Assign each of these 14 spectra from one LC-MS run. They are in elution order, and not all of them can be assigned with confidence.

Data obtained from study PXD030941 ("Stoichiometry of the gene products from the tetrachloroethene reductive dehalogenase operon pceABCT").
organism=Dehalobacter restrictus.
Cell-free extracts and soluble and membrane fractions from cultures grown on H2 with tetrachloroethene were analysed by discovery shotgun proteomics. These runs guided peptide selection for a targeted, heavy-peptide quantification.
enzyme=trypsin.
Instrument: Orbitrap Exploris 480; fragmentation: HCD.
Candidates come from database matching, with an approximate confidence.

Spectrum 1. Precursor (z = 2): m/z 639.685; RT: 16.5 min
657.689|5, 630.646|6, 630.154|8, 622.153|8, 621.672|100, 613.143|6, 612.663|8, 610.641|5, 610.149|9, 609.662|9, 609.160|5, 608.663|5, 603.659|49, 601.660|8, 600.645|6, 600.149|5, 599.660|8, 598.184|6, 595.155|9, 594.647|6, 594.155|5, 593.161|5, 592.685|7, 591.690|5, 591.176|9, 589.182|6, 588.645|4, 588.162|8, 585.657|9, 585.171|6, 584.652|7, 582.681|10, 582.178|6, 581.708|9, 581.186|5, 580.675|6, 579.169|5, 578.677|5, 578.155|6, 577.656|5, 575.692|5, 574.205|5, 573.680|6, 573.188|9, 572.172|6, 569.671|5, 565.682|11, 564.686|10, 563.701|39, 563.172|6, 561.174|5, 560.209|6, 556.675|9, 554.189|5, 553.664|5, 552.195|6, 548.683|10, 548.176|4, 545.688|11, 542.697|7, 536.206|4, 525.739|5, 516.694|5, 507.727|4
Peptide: no reliable match

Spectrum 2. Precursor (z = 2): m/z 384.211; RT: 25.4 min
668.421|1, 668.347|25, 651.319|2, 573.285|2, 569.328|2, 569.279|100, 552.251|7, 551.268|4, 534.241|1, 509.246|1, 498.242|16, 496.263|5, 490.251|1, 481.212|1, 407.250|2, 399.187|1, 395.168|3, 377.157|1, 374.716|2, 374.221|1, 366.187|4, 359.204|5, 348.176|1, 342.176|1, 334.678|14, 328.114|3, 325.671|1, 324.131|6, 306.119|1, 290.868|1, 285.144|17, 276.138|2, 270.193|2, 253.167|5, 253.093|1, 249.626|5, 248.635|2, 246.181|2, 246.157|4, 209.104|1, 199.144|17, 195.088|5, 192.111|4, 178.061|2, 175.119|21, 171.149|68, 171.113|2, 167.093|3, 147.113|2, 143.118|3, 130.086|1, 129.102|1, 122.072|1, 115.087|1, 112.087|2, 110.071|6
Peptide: VVADHAR [80%]; else something unlisted [20%]
Peak annotations:
imm(H): 110.071
imm(R-NH3): 112.087
int. VA-CO: 143.118
int. VA: 171.113
a2: 171.149
y1: 175.119
b2: 199.144
int. HA: 209.104
y2: 246.157
y4++: 249.626
int. DH: 253.093
y5-H2O++: 276.138
y5++: 285.144
int. ADH: 324.131
y6-H2O++: 325.671
y6++: 334.678
y3-NH3: 366.187
int. ADHA: 395.168
y4-NH3: 481.212
y4: 498.242
y5-H2O: 551.268
y5-NH3: 552.251
y5: 569.279
y6-NH3: 651.319
y6: 668.347

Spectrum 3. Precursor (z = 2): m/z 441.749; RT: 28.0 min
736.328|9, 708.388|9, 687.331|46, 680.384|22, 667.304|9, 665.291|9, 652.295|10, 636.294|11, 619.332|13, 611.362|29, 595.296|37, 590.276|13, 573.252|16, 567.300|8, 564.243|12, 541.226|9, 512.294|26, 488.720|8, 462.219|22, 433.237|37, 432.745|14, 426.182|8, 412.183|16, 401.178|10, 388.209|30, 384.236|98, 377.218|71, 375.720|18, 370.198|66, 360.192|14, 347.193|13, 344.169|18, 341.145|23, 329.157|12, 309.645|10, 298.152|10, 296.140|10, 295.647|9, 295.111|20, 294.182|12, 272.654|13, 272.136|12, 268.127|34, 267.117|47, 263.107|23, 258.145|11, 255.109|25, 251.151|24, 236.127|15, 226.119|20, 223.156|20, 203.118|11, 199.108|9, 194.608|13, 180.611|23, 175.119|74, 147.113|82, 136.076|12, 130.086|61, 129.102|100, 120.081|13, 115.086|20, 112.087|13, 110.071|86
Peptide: DRVSHIR [80%]; else something unlisted [20%]
Peak annotations:
imm(H): 110.071
imm(R-NH3): 112.087
y1: 175.119
b2-NH3: 255.109
b2: 272.136
b5++: 298.152
y6-NH3++: 375.720
y6++: 384.236
parent-H2O++: 432.745
parent-NH3++: 433.237
y4: 512.294
a5: 567.300
b5: 595.296
y5: 611.362
Probably co-isolated: HIHM(ox)TPQDAEK/3 at m/z 441.54, with y1 147.113, b2 251.151, y3 347.193, b3 388.209, y4 462.219, y5 590.276, b5 636.294, y6 687.331

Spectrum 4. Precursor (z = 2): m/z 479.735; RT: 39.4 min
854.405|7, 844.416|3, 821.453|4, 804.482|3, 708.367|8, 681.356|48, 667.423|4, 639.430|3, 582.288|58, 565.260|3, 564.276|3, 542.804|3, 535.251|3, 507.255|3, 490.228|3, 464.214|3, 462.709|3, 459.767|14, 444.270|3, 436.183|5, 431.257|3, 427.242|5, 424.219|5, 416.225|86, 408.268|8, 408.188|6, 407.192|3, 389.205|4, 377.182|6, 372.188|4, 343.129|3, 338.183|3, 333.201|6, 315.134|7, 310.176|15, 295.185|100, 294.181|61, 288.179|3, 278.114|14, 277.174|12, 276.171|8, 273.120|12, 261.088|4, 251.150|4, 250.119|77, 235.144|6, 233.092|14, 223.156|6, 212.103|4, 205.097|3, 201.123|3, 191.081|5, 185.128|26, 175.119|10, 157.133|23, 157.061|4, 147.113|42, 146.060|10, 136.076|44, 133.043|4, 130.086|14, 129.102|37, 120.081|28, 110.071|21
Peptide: NYVTGNYK [95%]
Peak annotations:
y1-H2O: 129.102
y1-NH3: 130.086
imm(Y): 136.076
y1: 147.113
a2: 250.119
b2-NH3: 261.088
int. TGN: 273.120
b2: 278.114
y2: 310.176
int. VTGN: 372.188
b3: 377.182
y3-NH3: 407.192
y3: 424.219
int. TGNY: 436.183
y4-NH3: 464.214
a5: 507.255
b5: 535.251
y5-H2O: 564.276
y5-NH3: 565.260
y5: 582.288
y6: 681.356
y7: 844.416

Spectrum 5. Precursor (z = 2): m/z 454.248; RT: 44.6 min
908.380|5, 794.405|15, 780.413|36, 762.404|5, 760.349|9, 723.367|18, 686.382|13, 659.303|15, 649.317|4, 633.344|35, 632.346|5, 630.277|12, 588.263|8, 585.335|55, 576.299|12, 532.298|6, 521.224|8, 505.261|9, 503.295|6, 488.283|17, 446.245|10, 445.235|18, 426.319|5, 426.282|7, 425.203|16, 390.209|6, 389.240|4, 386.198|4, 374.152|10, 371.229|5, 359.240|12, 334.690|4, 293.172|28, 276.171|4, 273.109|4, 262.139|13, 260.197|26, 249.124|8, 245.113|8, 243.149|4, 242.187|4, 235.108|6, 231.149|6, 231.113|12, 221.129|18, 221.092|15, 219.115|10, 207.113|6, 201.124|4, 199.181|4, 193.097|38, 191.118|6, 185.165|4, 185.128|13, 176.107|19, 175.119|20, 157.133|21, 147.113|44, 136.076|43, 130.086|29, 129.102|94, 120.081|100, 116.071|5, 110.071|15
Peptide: IAFATQEK [95%]
Peak annotations:
imm(F): 120.081
y1-H2O: 129.102
y1-NH3: 130.086
y1: 147.113
a2: 157.133
b2: 185.128
y4: 505.261
y5: 576.299
b6: 632.346
y6: 723.367
y7: 794.405

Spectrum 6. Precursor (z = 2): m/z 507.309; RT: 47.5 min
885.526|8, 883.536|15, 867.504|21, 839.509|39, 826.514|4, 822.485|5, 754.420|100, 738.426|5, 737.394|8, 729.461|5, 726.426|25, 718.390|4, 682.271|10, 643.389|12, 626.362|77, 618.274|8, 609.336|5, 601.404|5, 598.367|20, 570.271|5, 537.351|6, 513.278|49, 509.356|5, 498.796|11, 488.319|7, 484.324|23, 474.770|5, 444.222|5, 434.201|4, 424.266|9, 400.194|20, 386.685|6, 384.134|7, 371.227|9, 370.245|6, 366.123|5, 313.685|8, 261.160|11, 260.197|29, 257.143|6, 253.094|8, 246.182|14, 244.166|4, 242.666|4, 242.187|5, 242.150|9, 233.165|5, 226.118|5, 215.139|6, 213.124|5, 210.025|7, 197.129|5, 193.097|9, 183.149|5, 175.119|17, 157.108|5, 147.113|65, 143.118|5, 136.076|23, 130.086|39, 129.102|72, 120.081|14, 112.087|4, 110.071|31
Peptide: GAREVIQLK [90%]
Peak annotations:
imm(R-NH3): 112.087
y1-H2O: 129.102
y1-NH3: 130.086
y1: 147.113
int. IQ: 242.150
y2-H2O: 242.187
b5++: 257.143
y2: 260.197
b6++: 313.685
y3-H2O: 370.245
y3-NH3: 371.227
parent-NH3++: 498.796
b5: 513.278
a6: 598.367
b6-NH3: 609.336
b6: 626.362
a7: 726.426
b7-NH3: 737.394
b7: 754.420
a8: 839.509
b8: 867.504

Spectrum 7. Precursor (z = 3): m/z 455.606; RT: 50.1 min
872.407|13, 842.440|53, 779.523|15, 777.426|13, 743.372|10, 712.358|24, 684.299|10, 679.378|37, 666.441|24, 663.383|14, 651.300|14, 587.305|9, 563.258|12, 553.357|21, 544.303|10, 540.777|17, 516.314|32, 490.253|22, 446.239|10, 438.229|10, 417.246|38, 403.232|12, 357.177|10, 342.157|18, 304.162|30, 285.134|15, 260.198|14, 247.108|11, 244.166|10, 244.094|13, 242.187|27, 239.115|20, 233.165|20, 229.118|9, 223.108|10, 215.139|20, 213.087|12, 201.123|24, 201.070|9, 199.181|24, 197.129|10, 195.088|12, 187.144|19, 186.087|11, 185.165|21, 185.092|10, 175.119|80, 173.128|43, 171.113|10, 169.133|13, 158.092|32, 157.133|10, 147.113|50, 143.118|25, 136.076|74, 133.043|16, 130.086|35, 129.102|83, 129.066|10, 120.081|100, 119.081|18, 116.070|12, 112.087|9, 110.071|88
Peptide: TQNELLLHLRK [80%]; else something unlisted [20%]
Peak annotations:
imm(H): 110.071
imm(R-NH3): 112.087
y1-H2O: 129.102
y1-NH3: 130.086
y1: 147.113
b2-NH3: 213.087
y4: 553.357
y5: 666.441
y6: 779.523
Probably co-isolated: NAVTHYYVLER/3 at m/z 455.57, with y1 175.119, b2 186.087, y2 304.162, y3 417.246, y4 516.314, y5 679.378, y6 842.440

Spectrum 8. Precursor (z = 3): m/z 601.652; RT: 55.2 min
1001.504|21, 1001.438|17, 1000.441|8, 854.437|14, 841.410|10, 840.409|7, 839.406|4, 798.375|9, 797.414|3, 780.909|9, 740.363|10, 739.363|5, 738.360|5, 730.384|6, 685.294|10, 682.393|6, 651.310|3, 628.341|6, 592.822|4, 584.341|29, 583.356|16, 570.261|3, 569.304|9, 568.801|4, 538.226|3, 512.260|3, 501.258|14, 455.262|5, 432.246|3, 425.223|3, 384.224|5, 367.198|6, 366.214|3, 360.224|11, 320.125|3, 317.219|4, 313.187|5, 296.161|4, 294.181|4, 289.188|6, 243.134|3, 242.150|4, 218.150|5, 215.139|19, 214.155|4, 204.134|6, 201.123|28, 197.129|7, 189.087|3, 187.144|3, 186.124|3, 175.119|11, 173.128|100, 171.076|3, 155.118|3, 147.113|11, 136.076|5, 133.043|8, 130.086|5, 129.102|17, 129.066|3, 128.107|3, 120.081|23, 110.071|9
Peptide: EITGFAGQRPHALMFK [90%]
Peak annotations:
imm(H): 110.071
imm(F): 120.081
y1-H2O: 129.102
y1-NH3: 130.086
y1: 147.113
a2: 215.139
b2: 243.134
y2: 294.181
y3: 425.223
y10++: 592.822
y11++: 628.341
y13++: 730.384
y14++: 780.909

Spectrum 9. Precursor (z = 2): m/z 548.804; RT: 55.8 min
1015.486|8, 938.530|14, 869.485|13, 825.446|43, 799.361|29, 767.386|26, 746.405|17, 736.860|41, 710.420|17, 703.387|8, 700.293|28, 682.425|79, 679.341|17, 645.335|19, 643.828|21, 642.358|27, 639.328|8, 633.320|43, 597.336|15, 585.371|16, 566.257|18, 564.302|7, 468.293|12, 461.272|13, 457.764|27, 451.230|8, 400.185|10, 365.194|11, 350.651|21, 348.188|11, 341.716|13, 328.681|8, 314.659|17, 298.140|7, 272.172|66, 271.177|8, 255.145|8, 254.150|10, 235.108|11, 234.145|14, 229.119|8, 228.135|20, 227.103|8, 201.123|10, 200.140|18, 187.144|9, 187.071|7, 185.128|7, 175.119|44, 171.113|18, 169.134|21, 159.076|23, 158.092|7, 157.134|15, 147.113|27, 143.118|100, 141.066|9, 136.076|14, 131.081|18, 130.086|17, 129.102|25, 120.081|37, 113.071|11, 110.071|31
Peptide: not identified

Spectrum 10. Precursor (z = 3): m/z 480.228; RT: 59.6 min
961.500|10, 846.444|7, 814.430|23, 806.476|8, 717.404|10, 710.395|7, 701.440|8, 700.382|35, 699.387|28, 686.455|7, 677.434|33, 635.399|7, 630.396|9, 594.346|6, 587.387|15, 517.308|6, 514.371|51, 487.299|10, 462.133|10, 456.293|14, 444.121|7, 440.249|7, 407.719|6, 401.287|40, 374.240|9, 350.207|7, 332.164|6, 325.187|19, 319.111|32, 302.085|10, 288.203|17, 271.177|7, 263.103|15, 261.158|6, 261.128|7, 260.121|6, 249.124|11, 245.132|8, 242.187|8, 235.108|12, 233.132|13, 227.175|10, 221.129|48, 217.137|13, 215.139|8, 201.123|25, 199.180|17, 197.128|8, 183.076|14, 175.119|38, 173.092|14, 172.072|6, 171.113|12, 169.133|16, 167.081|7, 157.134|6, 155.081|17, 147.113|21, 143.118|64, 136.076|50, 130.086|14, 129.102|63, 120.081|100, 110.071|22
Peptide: no reliable match

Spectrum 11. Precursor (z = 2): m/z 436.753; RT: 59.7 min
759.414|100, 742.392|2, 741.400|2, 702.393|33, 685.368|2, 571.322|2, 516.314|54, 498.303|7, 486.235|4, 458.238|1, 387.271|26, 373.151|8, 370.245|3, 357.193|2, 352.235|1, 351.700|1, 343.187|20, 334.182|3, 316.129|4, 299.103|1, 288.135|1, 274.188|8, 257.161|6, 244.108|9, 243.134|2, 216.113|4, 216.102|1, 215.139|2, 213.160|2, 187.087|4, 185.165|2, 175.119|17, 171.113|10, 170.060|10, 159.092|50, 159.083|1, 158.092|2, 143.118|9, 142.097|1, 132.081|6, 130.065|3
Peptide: LGWEIVR [95%]
Peak annotations:
a2: 143.118
y1-NH3: 158.092
imm(W): 159.092
b2: 171.113
y1: 175.119
int. IV-CO: 185.165
int. IV: 213.160
int. EI-CO: 215.139
int. GW-CO: 216.113
int. EI: 243.134
int. GW: 244.108
y2-NH3: 257.161
y2: 274.188
int. WE-CO: 288.135
int. WE: 316.129
y5-NH3++: 343.187
y5++: 351.700
b3: 357.193
y3-NH3: 370.245
int. GWE: 373.151
y3: 387.271
a4: 458.238
b4: 486.235
y4-H2O: 498.303
y4: 516.314
y5-NH3: 685.368
y5: 702.393
y6-H2O: 741.400
y6-NH3: 742.392
y6: 759.414

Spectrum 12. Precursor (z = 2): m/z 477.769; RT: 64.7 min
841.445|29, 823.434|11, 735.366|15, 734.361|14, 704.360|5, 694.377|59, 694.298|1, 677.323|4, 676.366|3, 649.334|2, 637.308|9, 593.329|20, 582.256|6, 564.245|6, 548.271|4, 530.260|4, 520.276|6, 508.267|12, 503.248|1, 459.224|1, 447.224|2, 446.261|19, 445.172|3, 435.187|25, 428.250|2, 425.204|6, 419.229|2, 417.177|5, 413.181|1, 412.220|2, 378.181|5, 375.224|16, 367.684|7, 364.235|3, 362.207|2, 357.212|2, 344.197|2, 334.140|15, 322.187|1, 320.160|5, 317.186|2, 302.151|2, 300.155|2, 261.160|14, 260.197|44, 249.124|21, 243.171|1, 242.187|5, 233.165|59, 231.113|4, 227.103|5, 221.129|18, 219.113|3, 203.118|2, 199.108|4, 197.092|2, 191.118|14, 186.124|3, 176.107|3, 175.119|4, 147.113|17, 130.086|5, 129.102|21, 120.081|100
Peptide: IFTFADLK [99%]
Peak annotations:
imm(F): 120.081
y1-H2O: 129.102
y1-NH3: 130.086
y1: 147.113
int. FA-CO: 191.118
int. FA: 219.113
int. FT-CO: 221.129
int. FT-H2O: 231.113
a2: 233.165
y2-H2O: 242.187
y2-NH3: 243.171
int. FT: 249.124
y2: 260.197
b2: 261.160
int. ADL: 300.155
int. TFA-H2O: 302.151
int. TFA: 320.160
int. FAD: 334.140
b3-H2O: 344.197
y3-H2O: 357.212
b3: 362.207
y3: 375.224
y7-H2O++: 412.220
y4-H2O: 428.250
int. TFAD: 435.187
y4: 446.261
int. FADL: 447.224
y5: 593.329
y6-H2O: 676.366
b6-H2O: 677.323
y6: 694.377
y7-H2O: 823.434
y7: 841.445

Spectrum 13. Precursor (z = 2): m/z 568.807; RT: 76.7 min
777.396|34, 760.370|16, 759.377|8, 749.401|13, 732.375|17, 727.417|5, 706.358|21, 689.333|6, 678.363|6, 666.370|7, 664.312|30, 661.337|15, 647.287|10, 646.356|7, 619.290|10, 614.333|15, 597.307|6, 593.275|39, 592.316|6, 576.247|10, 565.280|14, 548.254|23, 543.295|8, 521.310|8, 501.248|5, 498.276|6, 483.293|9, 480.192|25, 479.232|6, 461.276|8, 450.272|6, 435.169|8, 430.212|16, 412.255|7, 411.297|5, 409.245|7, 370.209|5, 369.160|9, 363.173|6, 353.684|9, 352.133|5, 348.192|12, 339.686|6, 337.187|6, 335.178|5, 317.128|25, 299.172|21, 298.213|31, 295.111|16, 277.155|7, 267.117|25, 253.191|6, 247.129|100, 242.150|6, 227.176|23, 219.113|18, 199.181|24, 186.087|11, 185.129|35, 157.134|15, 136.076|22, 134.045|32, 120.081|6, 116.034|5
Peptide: YMGQLIALLD [95%]
Peak annotations:
y1-H2O: 116.034
y1: 134.045
imm(Y): 136.076
y2: 247.129
a2: 267.117
b2: 295.111
int. LIA: 298.213
int. GQL: 299.172
int. MGQ: 317.128
b3: 352.133
int. LIAL: 411.297
int. GQLI: 412.255
int. MGQL: 430.212
b4: 480.192
a5: 565.280
b5-NH3: 576.247
b5: 593.275
a6: 678.363
b6-NH3: 689.333
b6: 706.358
a7: 749.401
b7-NH3: 760.370
b7: 777.396

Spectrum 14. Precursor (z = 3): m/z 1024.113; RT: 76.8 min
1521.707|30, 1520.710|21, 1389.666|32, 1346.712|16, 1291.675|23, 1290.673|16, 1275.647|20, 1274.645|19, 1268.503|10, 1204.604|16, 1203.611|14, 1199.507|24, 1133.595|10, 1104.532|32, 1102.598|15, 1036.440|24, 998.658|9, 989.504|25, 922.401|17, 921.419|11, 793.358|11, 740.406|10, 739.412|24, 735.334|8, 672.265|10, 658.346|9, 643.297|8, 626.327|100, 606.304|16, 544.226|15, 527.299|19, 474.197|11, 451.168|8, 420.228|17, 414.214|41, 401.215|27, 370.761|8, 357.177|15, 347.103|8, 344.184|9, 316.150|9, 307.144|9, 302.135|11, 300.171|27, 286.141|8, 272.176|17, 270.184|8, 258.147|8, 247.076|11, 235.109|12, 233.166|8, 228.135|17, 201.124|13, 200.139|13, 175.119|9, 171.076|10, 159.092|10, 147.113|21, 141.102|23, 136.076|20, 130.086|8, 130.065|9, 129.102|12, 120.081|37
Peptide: none found
Part of the spectrum fits: IWNLMDAVDSYIPQPER/2 at m/z 1024.00, with y1 175.119, b2 300.171, y3 401.215, b3 414.214, b4 527.299, y5 626.327, y6 739.412, y8 989.504, y9 1104.532, y11 1274.645, y12 1389.666, y13 1520.710